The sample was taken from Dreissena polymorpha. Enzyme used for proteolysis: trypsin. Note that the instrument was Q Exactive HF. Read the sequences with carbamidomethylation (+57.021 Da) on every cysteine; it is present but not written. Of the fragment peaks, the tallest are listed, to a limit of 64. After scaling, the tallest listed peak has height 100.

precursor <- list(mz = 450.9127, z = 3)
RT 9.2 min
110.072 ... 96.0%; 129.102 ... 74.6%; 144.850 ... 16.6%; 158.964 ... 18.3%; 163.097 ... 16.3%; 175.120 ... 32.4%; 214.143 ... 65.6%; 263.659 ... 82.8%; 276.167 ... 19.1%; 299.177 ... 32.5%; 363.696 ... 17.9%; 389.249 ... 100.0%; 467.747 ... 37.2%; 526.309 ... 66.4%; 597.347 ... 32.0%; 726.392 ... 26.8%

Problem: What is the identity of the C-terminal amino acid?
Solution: Arginine, i.e. R.

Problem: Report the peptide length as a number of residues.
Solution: Residue count: 11.

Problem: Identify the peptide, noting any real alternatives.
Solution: NRKPEEAHLTR (confidence 99%)

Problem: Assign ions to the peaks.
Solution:
ion	m/z
imm H	110.07
y1	175.12
y4^2	263.66
y2	276.17
y5^2	299.18
y6^2	363.70
y3	389.25
y8-H2O^2	467.75
y4	526.31
y5	597.35
y6	726.39